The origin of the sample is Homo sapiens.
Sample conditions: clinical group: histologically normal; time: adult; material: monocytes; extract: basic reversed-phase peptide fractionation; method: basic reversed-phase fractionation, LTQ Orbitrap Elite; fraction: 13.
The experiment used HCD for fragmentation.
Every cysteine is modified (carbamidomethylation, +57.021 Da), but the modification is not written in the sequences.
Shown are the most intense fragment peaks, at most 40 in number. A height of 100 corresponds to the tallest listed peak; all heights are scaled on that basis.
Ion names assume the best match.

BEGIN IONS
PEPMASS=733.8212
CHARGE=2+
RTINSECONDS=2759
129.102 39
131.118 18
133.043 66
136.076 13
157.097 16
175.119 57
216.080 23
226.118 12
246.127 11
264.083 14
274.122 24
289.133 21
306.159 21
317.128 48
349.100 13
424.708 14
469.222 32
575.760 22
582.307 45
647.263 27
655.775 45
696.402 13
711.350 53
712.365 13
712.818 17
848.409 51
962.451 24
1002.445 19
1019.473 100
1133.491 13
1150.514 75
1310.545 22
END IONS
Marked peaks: 175.119 y1+ +R | 306.159 y2+ +M | 469.222 y3+ +Y | 582.307 y4+ +L | 711.350 y5+ +E | 848.409 y6+ +H | 424.708 y6++ | 962.451 y7+ +N | 1019.473 y8+ +G | 1150.514 y9+ +M | 575.760 y9++ | 1310.545 y10+ +C | 655.775 y10++ | 157.097 b1+ +[Carbamyl]-L | 317.128 b2+ +C | 1002.445 y8-NH3+ | 1133.491 y9-NH3+ | 647.263 y10-NH3++ | 129.102 a1+ | 289.133 a2+ | 349.100 internal-CMG | 133.043 immonium C(cam) | 136.076 immonium Y
Top hit: [Carbamyl]-LCMGNHELYMR 99%
PTMs: carbamylation on the N-terminus; Calculated monoisotopic mass: 1465.6265 Da; Mass error: +0.9 ppm; Share of listed intensity explained: 85%; Bonds covered: 10 of 10; Stretches of unproven order: none